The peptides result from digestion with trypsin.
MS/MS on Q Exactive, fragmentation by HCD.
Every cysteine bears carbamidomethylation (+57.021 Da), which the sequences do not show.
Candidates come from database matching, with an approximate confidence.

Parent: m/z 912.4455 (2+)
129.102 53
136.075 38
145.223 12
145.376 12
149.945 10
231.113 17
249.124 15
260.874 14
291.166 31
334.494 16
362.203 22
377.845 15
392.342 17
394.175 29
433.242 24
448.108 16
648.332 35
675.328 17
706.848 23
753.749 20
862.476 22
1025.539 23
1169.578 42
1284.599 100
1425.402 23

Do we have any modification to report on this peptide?
The answer is no.

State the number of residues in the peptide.
Residues: 17.

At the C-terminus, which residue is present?
K, that is, lysine.

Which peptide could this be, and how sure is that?
FTYKDGSYTITNAASGK (99%)

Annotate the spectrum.
y13: 1284.599
y1-H2O: 129.102
y12: 1169.578
Y immonium: 136.075
y7: 648.332
y3: 291.166
b3-H2O: 394.175
y5: 433.242
y10: 1025.539
y14^2: 706.848
y9: 862.476
y4: 362.203
b2-H2O: 231.113
b2: 249.124

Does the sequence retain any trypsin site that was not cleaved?
Number missed: 1, directly after K4.

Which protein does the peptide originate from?
Glycosyl hydrolase family 25 (HMP0721_0693, E6MFB0, Pseudoramibacter alactolyticus), residues 331 to 347.

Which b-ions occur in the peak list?
b2.

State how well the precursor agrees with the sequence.
The calculated m/z comes out at 912.4441, for an error of +1.5 ppm.